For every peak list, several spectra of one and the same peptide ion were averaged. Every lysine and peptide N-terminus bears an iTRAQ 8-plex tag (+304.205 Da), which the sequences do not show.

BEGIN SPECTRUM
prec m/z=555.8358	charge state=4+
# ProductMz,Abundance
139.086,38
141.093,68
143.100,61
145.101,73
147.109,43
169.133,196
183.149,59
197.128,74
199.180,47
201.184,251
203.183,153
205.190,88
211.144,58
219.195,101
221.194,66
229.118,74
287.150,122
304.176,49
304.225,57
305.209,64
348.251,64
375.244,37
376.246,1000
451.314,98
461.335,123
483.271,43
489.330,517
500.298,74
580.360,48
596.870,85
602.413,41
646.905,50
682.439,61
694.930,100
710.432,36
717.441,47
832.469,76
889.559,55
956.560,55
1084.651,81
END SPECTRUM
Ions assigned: 169.133 internal PV-CO, 183.149 internal PL-CO, 197.128 internal PV, 211.144 internal PL, 229.118 internal LD, 304.176 internal FR, 305.209 whole tag, 348.251 a1+, 376.246 b1+, 451.314 y1+, 461.335 a2+, 489.330 b2+, 500.298 internal PVFR, 580.360 y2+, 596.870 y7++, 602.413 b3+, 694.930 y9++, 710.432 internal PVFRPL, 717.441 b4+, 832.469 b5+, 889.559 y5+
Interpretation: ALLDDPVFRPLVEK (high, 99%)
Mods: only the fixed ones; Molecular formula: C89[13C]14H170N24[15N]2O27; Calculated mass: 2219.3139 Da; Organism: Arabidopsis thaliana; Order not fixed by the main ion series: P6-V7, F8-R9, P10-V12

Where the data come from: The sample comes from Arabidopsis thaliana. Fragmentation mode: HCD.